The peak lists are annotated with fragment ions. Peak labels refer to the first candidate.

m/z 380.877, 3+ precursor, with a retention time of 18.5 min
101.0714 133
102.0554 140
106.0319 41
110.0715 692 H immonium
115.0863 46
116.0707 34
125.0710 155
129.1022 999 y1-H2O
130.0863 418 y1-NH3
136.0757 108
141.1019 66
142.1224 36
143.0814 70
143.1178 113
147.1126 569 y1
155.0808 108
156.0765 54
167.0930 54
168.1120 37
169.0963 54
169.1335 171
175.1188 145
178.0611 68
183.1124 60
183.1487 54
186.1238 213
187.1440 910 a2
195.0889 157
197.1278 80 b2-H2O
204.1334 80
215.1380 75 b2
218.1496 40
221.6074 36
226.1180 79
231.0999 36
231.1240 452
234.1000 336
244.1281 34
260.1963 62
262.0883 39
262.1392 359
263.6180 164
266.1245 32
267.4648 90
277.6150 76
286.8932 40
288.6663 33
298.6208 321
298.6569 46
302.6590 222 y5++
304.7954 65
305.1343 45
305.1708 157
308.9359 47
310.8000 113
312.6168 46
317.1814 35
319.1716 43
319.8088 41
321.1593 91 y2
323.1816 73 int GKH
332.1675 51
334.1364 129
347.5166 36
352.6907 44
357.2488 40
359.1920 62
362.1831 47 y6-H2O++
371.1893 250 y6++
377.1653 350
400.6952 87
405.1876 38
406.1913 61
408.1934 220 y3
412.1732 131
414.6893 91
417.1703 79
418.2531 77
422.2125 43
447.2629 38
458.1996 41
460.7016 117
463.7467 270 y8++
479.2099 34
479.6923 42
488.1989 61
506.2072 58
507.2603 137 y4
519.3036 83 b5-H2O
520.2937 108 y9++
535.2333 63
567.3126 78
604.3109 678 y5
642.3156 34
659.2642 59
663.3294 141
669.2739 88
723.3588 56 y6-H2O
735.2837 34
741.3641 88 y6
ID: TLGKHPVSC(+71.04)K [likely]
Measured neutral mass: 1139.609 Da

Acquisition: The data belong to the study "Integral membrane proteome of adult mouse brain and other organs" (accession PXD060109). organism=Mus musculus. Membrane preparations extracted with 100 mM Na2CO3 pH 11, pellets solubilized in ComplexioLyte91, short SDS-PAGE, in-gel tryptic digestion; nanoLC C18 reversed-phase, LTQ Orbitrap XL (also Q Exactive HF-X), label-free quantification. Experimental condition: genotype: wild type; material: heart; extract: integral membrane fraction (carbonate-extracted); time: adult. Digestion of the proteins employed trypsin.